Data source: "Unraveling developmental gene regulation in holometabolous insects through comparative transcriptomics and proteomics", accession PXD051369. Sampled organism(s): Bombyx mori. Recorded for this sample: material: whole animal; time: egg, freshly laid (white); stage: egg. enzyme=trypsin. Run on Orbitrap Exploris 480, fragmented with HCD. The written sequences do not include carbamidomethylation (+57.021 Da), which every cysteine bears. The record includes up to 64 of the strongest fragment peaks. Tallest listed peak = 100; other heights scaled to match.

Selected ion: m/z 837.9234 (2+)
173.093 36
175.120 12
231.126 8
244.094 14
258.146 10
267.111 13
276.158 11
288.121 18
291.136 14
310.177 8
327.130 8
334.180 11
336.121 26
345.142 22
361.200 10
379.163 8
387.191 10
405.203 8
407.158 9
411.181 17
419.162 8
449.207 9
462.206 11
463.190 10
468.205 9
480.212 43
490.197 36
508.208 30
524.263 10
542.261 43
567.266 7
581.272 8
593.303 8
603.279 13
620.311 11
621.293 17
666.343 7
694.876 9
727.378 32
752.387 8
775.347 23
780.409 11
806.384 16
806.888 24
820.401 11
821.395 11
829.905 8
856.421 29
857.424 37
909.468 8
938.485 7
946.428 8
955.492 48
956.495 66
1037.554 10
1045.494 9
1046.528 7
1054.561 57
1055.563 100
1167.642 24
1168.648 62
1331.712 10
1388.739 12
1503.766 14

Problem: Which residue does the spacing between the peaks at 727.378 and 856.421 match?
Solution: The separation is 129.043, consistent with glutamate (E) at residue mass 129.043.

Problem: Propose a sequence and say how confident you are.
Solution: TADGYIVVEGKHEEK - very strong

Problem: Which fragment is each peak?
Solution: 173.093 -> b2, 244.094 -> ADG internal, 258.146 -> y2-H2O, 276.158 -> y2, 288.121 -> b3, 327.130 -> b4-H2O, 334.180 -> GYI internal, 336.121 -> DGY internal, 345.142 -> b4, 387.191 -> y3-H2O, 405.203 -> y3, 407.158 -> ADGY internal, 449.207 -> DGYI internal, 480.212 -> a5, 490.197 -> b5-H2O, 508.208 -> b5, 542.261 -> y4, 603.279 -> b6-H2O, 621.293 -> b6, 727.378 -> y6, 856.421 -> y7, 955.492 -> y8, 1054.561 -> y9, 1167.642 -> y10

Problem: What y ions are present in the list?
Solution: y2, y3, y4, y6, y7, y8, y9 and y10.

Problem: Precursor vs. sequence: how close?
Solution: We calculate m/z 837.9203, so the error is +3.7 ppm.

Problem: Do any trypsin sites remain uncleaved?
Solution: Yes; the enzyme missed 1, after K11.

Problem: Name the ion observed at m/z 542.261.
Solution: The annotation at m/z 542.261 is y4, which stands for the last 4 residues (HEEK), charge 1+.